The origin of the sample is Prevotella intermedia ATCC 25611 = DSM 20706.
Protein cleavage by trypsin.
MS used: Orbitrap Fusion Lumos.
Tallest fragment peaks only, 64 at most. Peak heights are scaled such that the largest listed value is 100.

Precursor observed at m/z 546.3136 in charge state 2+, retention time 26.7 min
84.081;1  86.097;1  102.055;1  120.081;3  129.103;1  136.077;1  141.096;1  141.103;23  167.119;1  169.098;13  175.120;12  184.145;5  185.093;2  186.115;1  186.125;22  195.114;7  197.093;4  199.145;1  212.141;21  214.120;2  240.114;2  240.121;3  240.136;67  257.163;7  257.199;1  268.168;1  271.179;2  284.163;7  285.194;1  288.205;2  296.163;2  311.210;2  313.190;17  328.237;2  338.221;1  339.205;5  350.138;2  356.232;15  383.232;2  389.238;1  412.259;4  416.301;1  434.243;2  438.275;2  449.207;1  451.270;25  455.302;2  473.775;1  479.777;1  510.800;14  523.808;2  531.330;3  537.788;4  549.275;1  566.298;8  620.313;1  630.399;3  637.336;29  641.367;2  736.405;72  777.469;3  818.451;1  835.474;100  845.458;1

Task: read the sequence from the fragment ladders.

A neutral mass of 1090.613 Da follows from the precursor at m/z 546.3136 with charge 2+.

y ladder from the C-terminus, baseline water + proton = 19.018:
y1 175.120: +156.102 = R
y2 288.205: +113.085 = L/I
y3 451.270: +163.065 = Y
y4 566.298: +115.028 = D
y5 637.336: +71.038 = A
y6 736.405: +99.069 = V
y7 835.474: +99.069 = V
Step from the final y ion to the whole peptide (MH+): 256.15 = possibly K + Q

b series from the N-terminal end, starting value H+ (1.007):
b2 257.163: +256.156 = possibly K + Q
b3 356.232: +99.069 = V
b4 455.302: +99.070 = V
b ion 641.367: +186.065 = possibly W, or A + D, or E + G
From the last b ion to the whole peptide (MH+ - H2O): 432.24 = a gap, left open

Sequence with mass gaps: [256.156]VVADYLR. Read L as L or I.

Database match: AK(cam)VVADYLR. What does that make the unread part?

256.156 = AK(cam) (calculated 256.154)
Calculated mass 1090.613 Da; observed 1090.613 Da.

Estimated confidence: highly likely
Identified fragments:
  86.097 imm. L/I
  136.077 imm. Y
  175.120 y1
  199.145 internal VV
  240.136 b2-NH3
  257.163 b2
  257.199 internal K(cam)V-CO
  271.179 y2-NH3
  285.194 internal K(cam)V
  288.205 y2
  328.237 a3
  338.221 b3-H2O
  339.205 b3-NH3
  350.138 internal ADY
  356.232 b3
  434.243 y3-NH3
  438.275 b4-NH3
  449.207 internal VADY
  451.270 y3
  455.302 b4
  510.800 y8^2
  549.275 y4-NH3
  566.298 y4
  620.313 y5-NH3
  637.336 y5
  641.367 b6
  736.405 y6
  818.451 y7-NH3
  835.474 y7